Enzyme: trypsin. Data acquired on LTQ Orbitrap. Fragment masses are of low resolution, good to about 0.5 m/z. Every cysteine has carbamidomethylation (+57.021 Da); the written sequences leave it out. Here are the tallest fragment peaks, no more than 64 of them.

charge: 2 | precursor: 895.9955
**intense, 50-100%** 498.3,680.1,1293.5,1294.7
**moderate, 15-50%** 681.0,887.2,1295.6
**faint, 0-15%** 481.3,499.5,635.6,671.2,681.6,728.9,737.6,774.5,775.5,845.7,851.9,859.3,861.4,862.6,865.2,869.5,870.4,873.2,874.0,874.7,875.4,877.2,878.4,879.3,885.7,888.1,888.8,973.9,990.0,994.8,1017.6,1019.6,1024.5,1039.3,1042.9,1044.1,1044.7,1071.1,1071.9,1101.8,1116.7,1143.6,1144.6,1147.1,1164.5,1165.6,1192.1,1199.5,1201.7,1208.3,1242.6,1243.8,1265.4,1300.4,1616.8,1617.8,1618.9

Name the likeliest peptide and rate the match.
GFLDVVTREFEPLLR
Match confidence: very strong
Could also be: nothing close

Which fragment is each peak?
481.3 y4-NH3
498.3 y4
499.5 y4 13C
680.1 y11²⁺
737.6 y12²⁺
774.5 y6
775.5 y6 13C
887.2 parent-H2O²⁺
1017.6 b9
1143.6 y9-NH3
1144.6 y9-NH3 13C
1164.5 b10
1242.6 y10-NH3
1293.5 b11
1294.7 b11 13C
1616.8 b14
1617.8 b14 13C

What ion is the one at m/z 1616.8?
The peak at m/z 1616.8 is the ion b14, which here means the first 14 residues (GFLDVVTREFEPLL), charge 1+.

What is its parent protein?
UDP-N-acetylhexosamine pyrophosphorylase-like protein 1 (Uap1l1, Q3TW96), residues 339 to 353.

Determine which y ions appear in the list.
y4, y6, y11 and y12.

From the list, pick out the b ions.
b9, b10, b11 and b14.